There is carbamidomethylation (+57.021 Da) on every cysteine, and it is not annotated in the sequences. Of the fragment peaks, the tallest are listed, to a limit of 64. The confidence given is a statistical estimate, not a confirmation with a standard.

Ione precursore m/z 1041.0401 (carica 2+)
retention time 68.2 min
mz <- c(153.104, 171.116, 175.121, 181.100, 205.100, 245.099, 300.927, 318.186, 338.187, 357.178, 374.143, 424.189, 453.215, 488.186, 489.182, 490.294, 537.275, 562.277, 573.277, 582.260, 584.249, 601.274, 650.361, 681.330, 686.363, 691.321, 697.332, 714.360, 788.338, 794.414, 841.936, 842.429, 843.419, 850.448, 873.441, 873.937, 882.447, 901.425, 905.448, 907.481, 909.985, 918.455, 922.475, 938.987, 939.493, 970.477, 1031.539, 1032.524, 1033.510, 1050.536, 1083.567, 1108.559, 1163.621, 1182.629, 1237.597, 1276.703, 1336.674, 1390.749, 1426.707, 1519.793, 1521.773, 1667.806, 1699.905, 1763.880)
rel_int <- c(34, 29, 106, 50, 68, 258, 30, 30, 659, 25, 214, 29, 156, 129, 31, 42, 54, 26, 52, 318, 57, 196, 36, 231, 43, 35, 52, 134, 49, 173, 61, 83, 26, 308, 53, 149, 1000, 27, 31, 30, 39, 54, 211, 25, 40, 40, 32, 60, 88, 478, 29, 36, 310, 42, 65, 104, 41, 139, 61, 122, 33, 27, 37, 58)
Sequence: FGIPM[Oxidation]ENLIQQLVEDYR, 0.99
Molecular formula: C93H145N23O29S
Intensity explained: 83%
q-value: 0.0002
Stretches of unproven order: F1-G2, P4-M5
Annotated peaks:
| m/z | ion |
|---|---|
| 175.121 | y1+ |
| 205.100 | b2+ |
| 245.099 | internal-PM[Oxidation] |
| 318.186 | b3+ |
| 338.187 | y2+ |
| 374.143 | internal-PM[Oxidation]E |
| 453.215 | y3+ |
| 488.186 | internal-PM[Oxidation]EN |
| 562.277 | b5+ |
| 582.260 | y4+ |
| 601.274 | internal-PM[Oxidation]ENL |
| 681.330 | y5+ |
| 691.321 | b6+ |
| 714.360 | internal-PM[Oxidation]ENLI |
| 788.338 | b7-NH3+ |
| 794.414 | y6+ |
| 850.448 | y14-CH4SO++ |
| 873.441 | y14-H2O++ |
| 873.937 | y14-NH3++ |
| 882.447 | y14++ |
| 901.425 | b8-NH3+ |
| 905.448 | y7-NH3+ |
| 918.455 | b8+ |
| 922.475 | y7+ |
| 938.987 | y15++ |
| 939.493 | y15++ M+1 |
| 1031.539 | b9+ |
| 1032.524 | p-NH3++ |
| 1033.510 | y8-NH3+ |
| 1050.536 | y8+ |
| 1163.621 | y9+ |
| 1276.703 | y10+ |
| 1390.749 | y11+ |
| 1519.793 | y12+ |
| 1763.880 | y14+ |
Probably mixed in: GLADEMQVEMQEMVTELK, charge 2, m/z 1040.99; its peaks: b2+ 171.116, y4+ 490.294, y9+ 1108.559, y10+ 1237.597, y11+ 1336.674

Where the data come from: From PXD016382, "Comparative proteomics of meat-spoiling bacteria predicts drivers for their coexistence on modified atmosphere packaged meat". Sample conditions: material: bacterial cells; medium: meat simulation medium; time: exponential growth phase. Digestion of the proteins employed trypsin. Run on Q Exactive HF-X, fragmented with HCD.